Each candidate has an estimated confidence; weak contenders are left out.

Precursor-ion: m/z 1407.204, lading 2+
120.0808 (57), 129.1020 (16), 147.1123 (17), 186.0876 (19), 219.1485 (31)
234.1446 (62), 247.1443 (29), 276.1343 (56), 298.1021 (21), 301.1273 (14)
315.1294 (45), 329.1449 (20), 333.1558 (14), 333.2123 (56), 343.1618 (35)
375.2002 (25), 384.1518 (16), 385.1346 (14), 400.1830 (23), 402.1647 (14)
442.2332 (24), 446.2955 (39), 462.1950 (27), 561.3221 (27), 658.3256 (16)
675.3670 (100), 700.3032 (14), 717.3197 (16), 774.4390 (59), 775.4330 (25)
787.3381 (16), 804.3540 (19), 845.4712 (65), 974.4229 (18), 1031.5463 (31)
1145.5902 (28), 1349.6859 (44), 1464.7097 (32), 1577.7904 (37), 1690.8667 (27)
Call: VFQGESSSTSIILDGFNWAVNDIVSK
Certainty: high, 99%
Other contenders: n/a
Formula: C126H193N31O42; Bonds covered: 16 of 25; Observed mass: 2812.393 Da; Order not shown by the fragments: V1-F2, G4-I11, G15-F16
Peak labels: 120.08 [imm F], 129.10 [y1-H2O], 147.11 [y1], 186.09 [int QG], 219.15 [a2], 234.14 [y2], 247.14 [b2], 276.13 [int FQ], 301.13 [int NW], 315.13 [int QGE], 329.14 [int VND], 333.16 [int FQG], 333.21 [y3], 343.16 [int NDI], 375.20 [b3], 400.18 [int AVND], 446.30 [y4], 462.20 [int FQGE], 561.32 [y5], 675.37 [y6], 717.32 [b7-H2O], 774.44 [y7], 804.35 [b8-H2O], 845.47 [y8], 1031.55 [y9], 1145.59 [y10], 1349.69 [b13], 1464.71 [b14], 1577.79 [y14], 1690.87 [y15]

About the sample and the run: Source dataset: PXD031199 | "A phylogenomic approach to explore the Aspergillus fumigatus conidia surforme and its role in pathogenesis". Trypsin shaving of 1e9 conidia for 5 min at 37 C, filtered, acidified, dried; nanoLC (C18, 90 min gradient) on Q Exactive HF, Top15 DDA, positive mode. Sample details: material: conidial surface peptides (trypsin shaving); medium: potato dextrose agar. Cleavage enzyme: trypsin. MS used: Q Exactive HF.